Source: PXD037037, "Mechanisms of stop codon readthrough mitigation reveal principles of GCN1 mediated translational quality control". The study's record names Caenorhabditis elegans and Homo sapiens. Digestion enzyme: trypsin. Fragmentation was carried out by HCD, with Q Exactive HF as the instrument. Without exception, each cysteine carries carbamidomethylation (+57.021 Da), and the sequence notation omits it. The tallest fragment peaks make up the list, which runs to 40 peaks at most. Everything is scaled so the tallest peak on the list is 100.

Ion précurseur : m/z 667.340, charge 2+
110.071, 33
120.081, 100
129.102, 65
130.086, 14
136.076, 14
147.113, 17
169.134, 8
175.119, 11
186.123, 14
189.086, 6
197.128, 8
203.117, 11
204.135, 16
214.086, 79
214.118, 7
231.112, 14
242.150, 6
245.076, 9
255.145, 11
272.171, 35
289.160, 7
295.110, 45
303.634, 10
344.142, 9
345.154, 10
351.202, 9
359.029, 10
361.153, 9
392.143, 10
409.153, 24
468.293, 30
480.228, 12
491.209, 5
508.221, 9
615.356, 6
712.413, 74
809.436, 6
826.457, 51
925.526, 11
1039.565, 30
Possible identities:
1. FM[+15.9949]NVNPFPVPR [0.99]
Formula: C62H92N16O15S
Explained intensity: 61%
Cleavages seen: 8 of 10
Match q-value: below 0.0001
From protein: Evolutionarily conserved signaling intermediate in Toll pathway, mitochondrial (ECSIT, Q9BQ95)
Fragment assignments:
110.071, 33 [?]
120.081, 100 [Imm-F]
129.102, 65 [?]
130.086, 14 [?]
136.076, 14 [?]
147.113, 17 [?]
169.134, 8 [int PV-CO]
175.119, 11 [y1]
186.123, 14 [int NV-CO]
189.086, 6 [?]
197.128, 8 [int PV]
203.117, 11 [?]
204.135, 16 [?]
214.086, 79 [?]
214.118, 7 [int NV]
231.112, 14 [b2-CH4SO]
242.150, 6 [?]
245.076, 9 [?]
255.145, 11 [y2-NH3]
272.171, 35 [y2]
289.160, 7 [?]
295.110, 45 [b2]
303.634, 10 [?]
344.142, 9 [?]
345.154, 10 [b3-CH4SO]
351.202, 9 [?]
359.029, 10 [?]
361.153, 9 [int M[+15.9949]NV]
392.143, 10 [?]
409.153, 24 [b3]
468.293, 30 [y4]
480.228, 12 [a4]
491.209, 5 [?]
508.221, 9 [b4]
615.356, 6 [y5]
712.413, 74 [y6]
809.436, 6 [y7-NH3]
826.457, 51 [y7]
925.526, 11 [y8]
1039.565, 30 [y9]